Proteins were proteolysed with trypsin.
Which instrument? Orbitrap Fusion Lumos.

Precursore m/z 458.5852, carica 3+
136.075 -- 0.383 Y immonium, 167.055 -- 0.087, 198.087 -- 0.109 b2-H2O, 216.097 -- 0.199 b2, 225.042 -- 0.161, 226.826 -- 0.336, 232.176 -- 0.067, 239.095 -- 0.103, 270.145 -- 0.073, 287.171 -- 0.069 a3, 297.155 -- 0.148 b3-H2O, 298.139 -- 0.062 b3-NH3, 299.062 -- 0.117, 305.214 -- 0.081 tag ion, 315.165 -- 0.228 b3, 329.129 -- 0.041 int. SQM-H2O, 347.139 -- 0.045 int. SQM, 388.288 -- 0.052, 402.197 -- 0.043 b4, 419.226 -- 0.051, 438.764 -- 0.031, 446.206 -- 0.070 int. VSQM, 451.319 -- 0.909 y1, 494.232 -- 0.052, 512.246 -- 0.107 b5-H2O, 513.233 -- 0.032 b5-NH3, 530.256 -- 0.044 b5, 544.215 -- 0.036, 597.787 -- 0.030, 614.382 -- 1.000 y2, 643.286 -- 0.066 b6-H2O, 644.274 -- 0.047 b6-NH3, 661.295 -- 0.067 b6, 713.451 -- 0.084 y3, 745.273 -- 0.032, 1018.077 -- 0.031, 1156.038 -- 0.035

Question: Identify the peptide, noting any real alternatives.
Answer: NTVSQMVYK[TMTpro] (99%)

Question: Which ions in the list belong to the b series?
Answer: b2, b3, b4, b5 and b6.

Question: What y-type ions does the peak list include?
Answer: y1, y2 and y3.

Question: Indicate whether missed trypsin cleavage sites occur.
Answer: None.

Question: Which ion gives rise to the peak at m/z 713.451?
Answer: That's y3 at m/z 713.451, in other words the last 3 residues (VYK), charge 1+.